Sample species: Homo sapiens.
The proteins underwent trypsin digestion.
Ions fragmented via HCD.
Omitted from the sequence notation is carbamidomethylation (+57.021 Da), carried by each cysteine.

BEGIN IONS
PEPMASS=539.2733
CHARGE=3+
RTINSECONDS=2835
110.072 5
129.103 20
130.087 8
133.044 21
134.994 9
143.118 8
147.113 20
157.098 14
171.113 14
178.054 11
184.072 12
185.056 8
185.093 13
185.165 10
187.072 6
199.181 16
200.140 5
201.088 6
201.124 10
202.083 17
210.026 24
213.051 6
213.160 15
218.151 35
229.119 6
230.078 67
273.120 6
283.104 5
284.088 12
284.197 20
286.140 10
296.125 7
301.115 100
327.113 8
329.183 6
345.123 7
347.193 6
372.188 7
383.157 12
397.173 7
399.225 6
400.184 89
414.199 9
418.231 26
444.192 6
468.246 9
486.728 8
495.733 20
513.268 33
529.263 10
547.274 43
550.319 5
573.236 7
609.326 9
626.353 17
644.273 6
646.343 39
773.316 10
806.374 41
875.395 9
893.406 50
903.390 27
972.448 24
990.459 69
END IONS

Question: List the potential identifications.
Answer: NDAVILPSCVEAEAK, high, 99%

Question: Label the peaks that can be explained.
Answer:
m/z 129.103: y1-H2O
m/z 130.087: y1-NH3
m/z 133.044: imm(C(cam))
m/z 143.118: int. AV-CO
m/z 147.113: y1
m/z 157.098: int. PS-CO
m/z 171.113: int. AV
m/z 185.093: int. PS
m/z 185.165: int. VI-CO
m/z 187.072: int. DA
m/z 200.140: y2-H2O
m/z 201.088: int. EA
m/z 201.124: y2-NH3
m/z 202.083: a2
m/z 213.051: b2-NH3
m/z 213.160: int. VI
m/z 218.151: y2
m/z 229.119: int. VE
m/z 230.078: b2
m/z 273.120: a3
m/z 283.104: b3-H2O
m/z 284.088: b3-NH3
m/z 284.197: int. AVI
m/z 286.140: int. DAV
m/z 301.115: b3
m/z 327.113: int. PSC-H2O
m/z 329.183: y3-H2O
m/z 345.123: int. PSC
m/z 347.193: y3
m/z 372.188: a4
m/z 383.157: b4-NH3
m/z 399.225: int. DAVI
m/z 400.184: b4
m/z 418.231: y4
m/z 444.192: int. PSCV
m/z 486.728: y9-H2O^2+
m/z 495.733: y9^2+
m/z 513.268: b5
m/z 529.263: y5-H2O
m/z 547.274: y5
m/z 573.236: int. PSCVE
m/z 609.326: b6-NH3
m/z 626.353: b6
m/z 644.273: int. PSCVEA
m/z 646.343: y6
m/z 806.374: y7
m/z 875.395: y8-H2O
m/z 893.406: y8
m/z 972.448: y9-H2O
m/z 990.459: y9

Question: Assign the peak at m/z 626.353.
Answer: The ion b6 gives the peak at m/z 626.353; it corresponds to the first 6 residues (NDAVIL), charge 1+.

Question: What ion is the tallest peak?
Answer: What appears at m/z 301.115 is b3, namely the first 3 residues (NDA), charge 1+.

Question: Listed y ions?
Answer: y1, y2, y3, y4, y5, y6, y7, y8 and y9.